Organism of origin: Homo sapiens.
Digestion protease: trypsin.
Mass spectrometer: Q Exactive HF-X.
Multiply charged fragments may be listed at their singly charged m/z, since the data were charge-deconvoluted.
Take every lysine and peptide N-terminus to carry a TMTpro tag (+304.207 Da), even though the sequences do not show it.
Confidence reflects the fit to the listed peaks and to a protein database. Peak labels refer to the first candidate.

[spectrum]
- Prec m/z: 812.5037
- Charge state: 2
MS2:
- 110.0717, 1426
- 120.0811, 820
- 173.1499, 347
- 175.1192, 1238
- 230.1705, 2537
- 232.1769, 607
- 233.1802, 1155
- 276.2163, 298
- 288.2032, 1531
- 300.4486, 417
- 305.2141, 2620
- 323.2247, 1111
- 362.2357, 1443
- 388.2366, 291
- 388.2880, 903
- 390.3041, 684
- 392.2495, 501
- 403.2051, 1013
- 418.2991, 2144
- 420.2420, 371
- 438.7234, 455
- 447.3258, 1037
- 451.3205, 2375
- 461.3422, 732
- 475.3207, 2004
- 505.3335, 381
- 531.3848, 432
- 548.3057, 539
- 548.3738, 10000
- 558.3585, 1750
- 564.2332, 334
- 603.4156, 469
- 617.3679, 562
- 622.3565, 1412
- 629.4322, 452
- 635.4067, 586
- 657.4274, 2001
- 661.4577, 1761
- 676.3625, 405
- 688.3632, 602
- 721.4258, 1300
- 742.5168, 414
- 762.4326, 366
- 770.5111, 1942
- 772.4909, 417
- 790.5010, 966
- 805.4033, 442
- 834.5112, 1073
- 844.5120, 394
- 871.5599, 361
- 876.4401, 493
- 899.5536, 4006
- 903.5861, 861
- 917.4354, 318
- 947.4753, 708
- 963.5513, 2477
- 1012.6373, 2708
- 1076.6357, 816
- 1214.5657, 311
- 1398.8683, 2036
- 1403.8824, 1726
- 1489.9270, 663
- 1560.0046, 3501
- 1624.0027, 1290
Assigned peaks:
- y1 +K, 451.3205
- y2 +P, 548.3738
- y3 +L, 661.4577
- y4 +E, 790.5010
- y5 +L, 903.5861
- b1 +G, 362.2357
- b2 +L, 475.3207
- b3 +M[Oxidation], 622.3565
- b4 +V, 721.4258
- b5 +L, 834.5112
- b6 +E, 963.5513
- b7 +L, 1076.6357
- y4-18, 772.4909
- b3-64, 558.3585
- b4-64, 657.4274
- b5-64, 770.5111
- b6-64, 899.5536
- b7-64, 1012.6373
- a2, 447.3258
- precursor, 1624.0027
- intact tag, 305.2141
Proposed peptides:
- GLM[Oxidation]VLELPK	99%
PTMs: oxidation on M3 | Elemental formula: C62[13C]14H132N12[15N]4O19S | Calculated mass: 1622.9926 Da | Share of listed intensity explained: 56% | Bond coverage: 8 of 8 | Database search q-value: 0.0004 | Protein: Nuclear pore complex protein Nup88 (NUP88, Q99567) | Species: Homo sapiens | Observed mass: 1622.993 Da